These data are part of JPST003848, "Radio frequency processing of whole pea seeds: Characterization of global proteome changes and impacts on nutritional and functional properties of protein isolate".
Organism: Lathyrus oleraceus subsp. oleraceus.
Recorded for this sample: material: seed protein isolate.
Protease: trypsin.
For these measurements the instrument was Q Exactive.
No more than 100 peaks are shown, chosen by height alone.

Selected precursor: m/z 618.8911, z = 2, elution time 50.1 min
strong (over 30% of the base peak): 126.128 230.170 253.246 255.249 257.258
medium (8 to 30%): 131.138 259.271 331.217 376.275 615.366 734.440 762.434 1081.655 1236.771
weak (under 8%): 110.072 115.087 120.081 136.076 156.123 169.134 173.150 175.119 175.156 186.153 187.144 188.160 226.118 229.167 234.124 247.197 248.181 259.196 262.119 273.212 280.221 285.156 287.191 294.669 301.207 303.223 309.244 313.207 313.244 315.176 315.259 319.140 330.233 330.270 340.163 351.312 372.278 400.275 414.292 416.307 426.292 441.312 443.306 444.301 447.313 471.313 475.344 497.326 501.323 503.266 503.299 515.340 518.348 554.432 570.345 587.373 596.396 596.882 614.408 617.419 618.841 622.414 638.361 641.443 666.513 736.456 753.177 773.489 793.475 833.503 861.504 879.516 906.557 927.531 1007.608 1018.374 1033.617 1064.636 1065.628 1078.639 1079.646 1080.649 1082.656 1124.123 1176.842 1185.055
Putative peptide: (+229.16)-TLGNFVK(+229.16)
ID confidence: 99%
Chemical formula: C52[13C]8H99N11[15N]2O14
Theoretical neutral mass: 1235.7644 Da
Error: +2.7 ppm
Matched intensity: 42%
Cleavages seen: 6 of 6
Precursor neutral mass: 1235.768 Da
Ion assignments: 120.081: immonium F; 126.128: reporter; 131.138: reporter; 230.170: whole tag; 285.156: int(LGN); 303.223: a1; 319.140: int(GNF); 331.217: b1; 376.275: y1; 416.307: a2; 426.292: b2-H2O; 444.301: b2; 475.344: y2; 501.323: b3; 587.373: a4; 615.366: b4; 622.414: y3; 734.440: a5; 736.456: y4; 762.434: b5; 793.475: y5; 833.503: a6; 861.504: b6; 906.557: y6; 1236.771: prec